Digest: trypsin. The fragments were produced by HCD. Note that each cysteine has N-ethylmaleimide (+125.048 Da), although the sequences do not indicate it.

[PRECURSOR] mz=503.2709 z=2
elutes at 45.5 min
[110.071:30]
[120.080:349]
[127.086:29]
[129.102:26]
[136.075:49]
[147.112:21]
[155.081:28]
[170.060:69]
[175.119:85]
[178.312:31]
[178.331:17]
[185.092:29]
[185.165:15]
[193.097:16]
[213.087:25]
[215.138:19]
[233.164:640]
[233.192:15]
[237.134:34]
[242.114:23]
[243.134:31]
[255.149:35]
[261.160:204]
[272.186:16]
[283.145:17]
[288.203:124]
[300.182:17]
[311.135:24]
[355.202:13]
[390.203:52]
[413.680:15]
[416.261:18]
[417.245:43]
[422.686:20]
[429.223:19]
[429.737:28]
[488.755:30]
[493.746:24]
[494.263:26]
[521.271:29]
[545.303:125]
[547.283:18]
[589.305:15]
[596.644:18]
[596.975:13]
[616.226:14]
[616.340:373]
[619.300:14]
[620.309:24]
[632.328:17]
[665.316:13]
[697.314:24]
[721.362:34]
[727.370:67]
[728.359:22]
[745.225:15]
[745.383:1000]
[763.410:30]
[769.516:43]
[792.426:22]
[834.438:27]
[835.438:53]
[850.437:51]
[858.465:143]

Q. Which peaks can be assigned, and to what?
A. y1 +R 175.119, y2 +L 288.203, y3 +E 417.245, y4 +Q 545.303, y5 +A 616.340, y6 +E 745.383, y7 +L 858.465, y7^2+ 429.737, b2 +FL 261.160, b3 +E 390.203, y6-H2O 727.370, y6-NH3 728.359, a2 233.164, precursor-H2O^2+ 494.263, internal-LE-CO 215.138, internal-LE 243.134, Imm-F 120.080

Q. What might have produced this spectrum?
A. FLEAQELR, confident
Another precursor seems to contribute: GPSFAELGAR, 2+, precursor 502.76. Ions: b2 155.081, b3 242.114, y4 416.261, y7 763.410, y8 850.437